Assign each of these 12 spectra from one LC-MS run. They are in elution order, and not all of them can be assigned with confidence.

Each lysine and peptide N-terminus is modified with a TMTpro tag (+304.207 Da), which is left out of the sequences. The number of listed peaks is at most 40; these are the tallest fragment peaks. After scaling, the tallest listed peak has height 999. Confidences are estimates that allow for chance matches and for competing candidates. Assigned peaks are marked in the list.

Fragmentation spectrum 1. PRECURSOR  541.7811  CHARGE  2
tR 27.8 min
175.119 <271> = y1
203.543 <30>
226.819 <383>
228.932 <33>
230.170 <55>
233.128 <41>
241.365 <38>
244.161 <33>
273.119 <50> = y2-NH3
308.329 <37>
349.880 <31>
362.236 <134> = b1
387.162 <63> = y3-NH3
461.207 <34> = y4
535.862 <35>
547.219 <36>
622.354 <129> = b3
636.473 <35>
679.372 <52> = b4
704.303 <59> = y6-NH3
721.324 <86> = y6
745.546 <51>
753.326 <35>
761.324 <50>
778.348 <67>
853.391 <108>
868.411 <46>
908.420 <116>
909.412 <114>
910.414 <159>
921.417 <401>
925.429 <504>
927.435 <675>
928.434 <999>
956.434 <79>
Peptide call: GPYGNDR
Conf.: highly likely, 90%
Precursor mass error: -0.1 ppm
Intensity explained: 17%
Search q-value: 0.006
Stretches of unproven order: P2-Y3, N5-D6

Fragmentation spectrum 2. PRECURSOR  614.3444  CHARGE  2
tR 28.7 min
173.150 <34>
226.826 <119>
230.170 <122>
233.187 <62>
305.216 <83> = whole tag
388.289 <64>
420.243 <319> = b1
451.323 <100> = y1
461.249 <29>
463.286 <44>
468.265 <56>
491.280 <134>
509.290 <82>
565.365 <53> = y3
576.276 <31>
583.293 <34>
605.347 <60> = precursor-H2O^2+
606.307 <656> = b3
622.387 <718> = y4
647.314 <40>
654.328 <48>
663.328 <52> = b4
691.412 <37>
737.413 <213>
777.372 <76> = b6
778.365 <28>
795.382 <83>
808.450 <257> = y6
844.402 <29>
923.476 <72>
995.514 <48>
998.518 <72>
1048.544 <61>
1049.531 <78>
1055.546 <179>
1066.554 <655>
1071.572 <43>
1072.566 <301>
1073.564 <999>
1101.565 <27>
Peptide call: DEGGGGK
Conf.: highly likely, 90%
Precursor mass error: -0.8 ppm
Intensity explained: 38%
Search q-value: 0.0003
Stretches of unproven order: E2-G3

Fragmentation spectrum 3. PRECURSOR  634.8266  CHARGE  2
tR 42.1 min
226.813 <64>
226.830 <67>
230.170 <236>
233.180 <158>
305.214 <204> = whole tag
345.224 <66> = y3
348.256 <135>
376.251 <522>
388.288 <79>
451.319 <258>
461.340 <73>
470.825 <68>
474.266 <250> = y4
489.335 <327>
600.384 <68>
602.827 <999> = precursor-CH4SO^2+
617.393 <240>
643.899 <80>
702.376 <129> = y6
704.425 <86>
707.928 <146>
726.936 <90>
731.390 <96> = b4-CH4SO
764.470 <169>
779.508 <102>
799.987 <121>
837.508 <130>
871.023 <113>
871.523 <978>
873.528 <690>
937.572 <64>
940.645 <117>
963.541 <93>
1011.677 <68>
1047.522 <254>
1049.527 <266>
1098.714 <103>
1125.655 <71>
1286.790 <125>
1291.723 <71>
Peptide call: M[Oxidation]DIDEAVR
Conf.: highly likely, 90%
Precursor mass error: -1.3 ppm
Intensity explained: 22%
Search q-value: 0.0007
Stretches of unproven order: M1-D2, I3-D4, A6-R8
Apparently also in the isolation window: AIQSTSAGKK [z=3] - y1 (451.319); b2 (489.335); b3 (617.393); b4 (704.425); y3 (940.645); b7 (963.541); y4 (1011.677); y5 (1098.714); y7 (1286.790)

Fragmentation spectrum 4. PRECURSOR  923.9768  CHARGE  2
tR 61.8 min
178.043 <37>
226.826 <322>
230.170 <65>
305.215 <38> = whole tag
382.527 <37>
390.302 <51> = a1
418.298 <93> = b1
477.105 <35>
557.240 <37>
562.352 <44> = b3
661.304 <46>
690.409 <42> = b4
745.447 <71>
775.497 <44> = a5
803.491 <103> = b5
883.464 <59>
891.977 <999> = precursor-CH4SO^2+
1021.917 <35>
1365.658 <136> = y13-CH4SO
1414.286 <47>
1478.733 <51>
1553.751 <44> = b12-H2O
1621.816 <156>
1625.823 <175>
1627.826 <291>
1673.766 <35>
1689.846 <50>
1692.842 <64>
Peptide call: LGSQIYAM[Oxidation]AGMQTR
Conf.: about even, 50%
Lower-ranked matches: LGSQIYAMAGM[Oxidation]QTR (about even, 40%)
The fragments leave the site open.

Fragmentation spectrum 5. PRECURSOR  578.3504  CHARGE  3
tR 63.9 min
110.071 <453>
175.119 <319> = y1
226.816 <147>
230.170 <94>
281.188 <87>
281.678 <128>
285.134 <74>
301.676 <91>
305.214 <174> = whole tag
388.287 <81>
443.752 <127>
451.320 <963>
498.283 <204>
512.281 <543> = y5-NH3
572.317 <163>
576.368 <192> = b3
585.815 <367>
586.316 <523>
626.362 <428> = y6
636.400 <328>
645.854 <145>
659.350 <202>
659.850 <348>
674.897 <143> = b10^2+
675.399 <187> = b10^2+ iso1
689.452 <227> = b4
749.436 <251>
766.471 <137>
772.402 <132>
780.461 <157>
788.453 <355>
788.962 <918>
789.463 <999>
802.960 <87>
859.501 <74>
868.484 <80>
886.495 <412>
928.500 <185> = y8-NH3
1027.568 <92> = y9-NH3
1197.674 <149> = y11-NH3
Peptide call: TIGLVYRPGSPLR
Conf.: highly likely, 90%
Precursor mass error: -1.5 ppm
Intensity explained: 24%
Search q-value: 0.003
Stretches of unproven order: T1-G3, V5-R7, P8-S10, P11-L12

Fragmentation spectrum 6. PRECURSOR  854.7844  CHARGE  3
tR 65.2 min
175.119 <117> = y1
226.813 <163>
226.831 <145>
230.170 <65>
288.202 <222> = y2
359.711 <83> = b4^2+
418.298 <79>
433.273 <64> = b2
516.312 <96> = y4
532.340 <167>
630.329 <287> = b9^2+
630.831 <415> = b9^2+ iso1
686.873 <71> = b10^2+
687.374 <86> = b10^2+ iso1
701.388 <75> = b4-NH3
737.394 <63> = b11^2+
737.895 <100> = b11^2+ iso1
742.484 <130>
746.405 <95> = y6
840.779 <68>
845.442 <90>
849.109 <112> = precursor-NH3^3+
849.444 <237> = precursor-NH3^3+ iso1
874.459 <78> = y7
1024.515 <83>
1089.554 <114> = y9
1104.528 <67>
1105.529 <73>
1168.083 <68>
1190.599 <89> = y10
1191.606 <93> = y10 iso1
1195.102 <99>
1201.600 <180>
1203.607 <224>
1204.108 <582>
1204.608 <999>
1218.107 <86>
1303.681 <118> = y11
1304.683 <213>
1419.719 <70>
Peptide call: AGREPSLEDLTSQQTEVELR
Conf.: almost certain, 99%
Precursor mass error: +2.2 ppm
Intensity explained: 42%
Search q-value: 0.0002
Stretches of unproven order: A1-G2, R3-E4, P5-D9, S12-Q13, T15-E16, V17-E18

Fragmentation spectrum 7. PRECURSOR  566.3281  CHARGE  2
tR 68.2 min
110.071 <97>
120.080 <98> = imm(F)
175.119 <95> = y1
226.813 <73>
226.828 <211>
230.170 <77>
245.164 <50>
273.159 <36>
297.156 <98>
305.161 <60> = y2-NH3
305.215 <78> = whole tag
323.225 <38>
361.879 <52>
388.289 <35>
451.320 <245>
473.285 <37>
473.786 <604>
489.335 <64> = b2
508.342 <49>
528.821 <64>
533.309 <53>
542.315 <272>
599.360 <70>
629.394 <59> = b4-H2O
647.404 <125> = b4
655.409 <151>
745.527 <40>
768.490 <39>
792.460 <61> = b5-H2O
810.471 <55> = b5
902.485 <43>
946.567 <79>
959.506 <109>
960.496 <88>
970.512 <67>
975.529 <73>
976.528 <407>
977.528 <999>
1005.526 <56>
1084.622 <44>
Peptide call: ALASYFR
Conf.: highly likely, 90%
Precursor mass error: +0.7 ppm
Intensity explained: 14%
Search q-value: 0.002
Stretches of unproven order: A1-L2, A3-S4

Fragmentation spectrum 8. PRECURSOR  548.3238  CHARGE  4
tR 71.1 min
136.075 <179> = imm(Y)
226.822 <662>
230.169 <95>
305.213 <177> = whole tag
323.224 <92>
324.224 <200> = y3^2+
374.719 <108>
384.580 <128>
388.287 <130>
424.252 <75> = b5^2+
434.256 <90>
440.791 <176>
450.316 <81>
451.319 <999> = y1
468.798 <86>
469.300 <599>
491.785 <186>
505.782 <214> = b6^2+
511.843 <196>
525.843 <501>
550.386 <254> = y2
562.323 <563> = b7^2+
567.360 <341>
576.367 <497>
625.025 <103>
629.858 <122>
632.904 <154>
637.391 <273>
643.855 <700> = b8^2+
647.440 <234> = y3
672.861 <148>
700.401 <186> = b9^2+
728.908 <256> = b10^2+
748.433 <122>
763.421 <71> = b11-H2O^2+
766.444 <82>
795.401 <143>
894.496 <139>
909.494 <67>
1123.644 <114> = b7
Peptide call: RLESGYLYLGSPVK
Conf.: almost certain, 99%
Precursor mass error: -2.0 ppm
Intensity explained: 44%
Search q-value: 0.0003
Stretches of unproven order: R1-G5

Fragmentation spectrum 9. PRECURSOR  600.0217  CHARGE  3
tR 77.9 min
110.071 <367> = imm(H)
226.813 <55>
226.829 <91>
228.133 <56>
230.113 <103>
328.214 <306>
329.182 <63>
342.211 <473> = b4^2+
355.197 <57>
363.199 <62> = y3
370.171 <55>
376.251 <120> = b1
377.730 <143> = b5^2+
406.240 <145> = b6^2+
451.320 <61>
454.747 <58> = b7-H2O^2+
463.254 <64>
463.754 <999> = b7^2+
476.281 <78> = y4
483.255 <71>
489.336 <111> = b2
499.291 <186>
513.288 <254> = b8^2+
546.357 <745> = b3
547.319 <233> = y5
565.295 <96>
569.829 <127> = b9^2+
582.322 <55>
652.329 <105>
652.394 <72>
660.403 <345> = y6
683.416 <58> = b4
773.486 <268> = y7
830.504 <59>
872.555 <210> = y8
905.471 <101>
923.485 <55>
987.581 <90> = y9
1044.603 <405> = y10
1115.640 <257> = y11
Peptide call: ALGHAGDVLLAISTR
Conf.: almost certain, 99%
Precursor mass error: -0.0 ppm
Intensity explained: 76%
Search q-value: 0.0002
Stretches of unproven order: S13-R15

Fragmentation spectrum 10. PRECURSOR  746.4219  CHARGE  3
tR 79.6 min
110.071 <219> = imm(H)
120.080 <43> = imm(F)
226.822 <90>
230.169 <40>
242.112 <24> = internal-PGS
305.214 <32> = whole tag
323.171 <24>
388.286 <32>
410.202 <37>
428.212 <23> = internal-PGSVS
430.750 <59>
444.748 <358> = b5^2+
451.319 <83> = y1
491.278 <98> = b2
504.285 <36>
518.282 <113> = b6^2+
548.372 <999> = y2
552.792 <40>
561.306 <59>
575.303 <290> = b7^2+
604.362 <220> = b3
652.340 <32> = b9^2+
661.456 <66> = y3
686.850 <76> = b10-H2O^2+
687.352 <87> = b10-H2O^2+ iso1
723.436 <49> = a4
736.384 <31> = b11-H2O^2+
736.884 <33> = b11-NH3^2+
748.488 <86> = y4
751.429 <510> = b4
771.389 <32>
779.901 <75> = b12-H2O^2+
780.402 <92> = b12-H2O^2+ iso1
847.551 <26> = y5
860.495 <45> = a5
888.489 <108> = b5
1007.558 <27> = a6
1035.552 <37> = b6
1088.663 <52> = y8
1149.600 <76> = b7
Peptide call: GEIFHFNPGSVSIPK
Conf.: almost certain, 99%
Precursor mass error: -2.8 ppm
Intensity explained: 90%
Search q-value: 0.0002
Stretches of unproven order: G1-E2, P8-G9

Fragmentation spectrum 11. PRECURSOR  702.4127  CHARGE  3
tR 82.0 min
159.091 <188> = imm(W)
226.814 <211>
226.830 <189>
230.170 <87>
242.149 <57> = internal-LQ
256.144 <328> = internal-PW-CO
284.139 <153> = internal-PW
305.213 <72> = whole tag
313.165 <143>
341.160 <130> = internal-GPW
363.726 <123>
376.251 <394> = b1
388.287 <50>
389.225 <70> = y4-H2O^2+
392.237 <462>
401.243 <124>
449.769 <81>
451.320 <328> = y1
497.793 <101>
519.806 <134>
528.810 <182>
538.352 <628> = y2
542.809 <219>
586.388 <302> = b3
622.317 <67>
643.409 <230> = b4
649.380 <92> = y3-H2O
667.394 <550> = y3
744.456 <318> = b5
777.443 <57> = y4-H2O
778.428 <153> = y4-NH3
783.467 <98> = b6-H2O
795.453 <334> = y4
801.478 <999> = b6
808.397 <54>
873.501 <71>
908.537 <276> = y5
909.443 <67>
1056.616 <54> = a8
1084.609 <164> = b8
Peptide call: APIGTGPWILQESK
Conf.: almost certain, 99%
Precursor mass error: -0.7 ppm
Intensity explained: 72%
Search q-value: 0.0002
Stretches of unproven order: P2-I3, P7-W8

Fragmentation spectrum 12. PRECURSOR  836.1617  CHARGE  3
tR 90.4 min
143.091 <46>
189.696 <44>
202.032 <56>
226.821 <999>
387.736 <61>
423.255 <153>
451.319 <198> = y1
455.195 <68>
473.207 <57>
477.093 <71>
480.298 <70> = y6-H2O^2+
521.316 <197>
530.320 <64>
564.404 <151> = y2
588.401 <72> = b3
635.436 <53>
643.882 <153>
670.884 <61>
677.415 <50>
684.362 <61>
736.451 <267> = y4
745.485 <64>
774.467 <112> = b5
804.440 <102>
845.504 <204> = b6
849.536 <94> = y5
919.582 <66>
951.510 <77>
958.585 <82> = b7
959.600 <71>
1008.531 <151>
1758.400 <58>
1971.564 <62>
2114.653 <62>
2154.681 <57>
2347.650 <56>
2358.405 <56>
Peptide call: LAVGEALTNIAATQIGDIK
Conf.: highly likely, 90%
Precursor mass error: -1.2 ppm
Intensity explained: 29%
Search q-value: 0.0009
Stretches of unproven order: L1-V3, G4-E5, T8-Q14, G16-D17

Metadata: Protein digestion was performed with trypsin. The measurements were made on Orbitrap Fusion Lumos.